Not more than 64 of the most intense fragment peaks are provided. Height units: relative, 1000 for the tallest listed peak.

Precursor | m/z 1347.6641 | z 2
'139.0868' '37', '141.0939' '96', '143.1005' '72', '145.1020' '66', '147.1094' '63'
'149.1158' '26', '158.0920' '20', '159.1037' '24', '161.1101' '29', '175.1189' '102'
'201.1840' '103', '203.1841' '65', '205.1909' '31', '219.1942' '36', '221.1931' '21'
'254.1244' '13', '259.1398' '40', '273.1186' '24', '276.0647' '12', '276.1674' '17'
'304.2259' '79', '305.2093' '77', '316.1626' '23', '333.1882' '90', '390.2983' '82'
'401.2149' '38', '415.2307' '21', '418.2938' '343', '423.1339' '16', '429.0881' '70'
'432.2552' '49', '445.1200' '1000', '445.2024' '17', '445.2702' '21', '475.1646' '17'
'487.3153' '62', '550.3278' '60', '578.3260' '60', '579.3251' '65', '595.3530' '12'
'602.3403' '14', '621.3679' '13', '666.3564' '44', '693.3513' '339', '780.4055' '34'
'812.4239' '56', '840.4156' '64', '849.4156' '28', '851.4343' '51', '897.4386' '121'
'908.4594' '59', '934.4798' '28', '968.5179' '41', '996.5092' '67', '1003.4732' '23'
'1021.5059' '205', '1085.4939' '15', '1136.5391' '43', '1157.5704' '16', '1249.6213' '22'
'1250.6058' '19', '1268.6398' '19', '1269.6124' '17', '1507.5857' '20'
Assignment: [iTRAQ8plex]-LC[Carbamidomethyl]DFGVSGQLIDSM[Oxidation]ANSFVGTR
Chance of being right: 99%
Modifications: an iTRAQ 8-plex tag on the N-terminus, carbamidomethylation on C2 and oxidation on M14
Mass error: +1.5 ppm
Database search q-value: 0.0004
Fragment matches:
418.2938	b1+
693.3513	b3+
1021.5059	y10-CH4SO+
897.4386	b5+
175.1189	y1+
333.1882	y3+
390.2983	a1+
305.2093	cleaved tag
996.5092	b6+
579.3251	y5+
840.4156	b4+
550.3278	a2+
578.3260	b2+
812.4239	a4+
851.4343	y8+
432.2552	y4+
666.3564	y6+
1136.5391	y11-CH4SO+
968.5179	a6+
259.1398	y2-NH3+
780.4055	y7+
934.4798	y9-CH4SO+
273.1186	int SGQ
316.1626	y3-NH3+
1249.6213	y12-CH4SO+
415.2307	y4-NH3+
158.0920	y1-NH3+
1268.6398	b9+
1250.6058	b9-H2O+
276.1674	y2+
423.1339	int C[Carbamidomethyl]DF
1085.4939	y10+

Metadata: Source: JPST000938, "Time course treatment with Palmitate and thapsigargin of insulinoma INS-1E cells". The sample analysed here came from Rattus rattus. Sample details: material: INS-1E insulinoma cells; strain: INS-1E. Proteolysis was carried out with trypsin. Spectra were recorded on LTQ Orbitrap Velos using HCD fragmentation.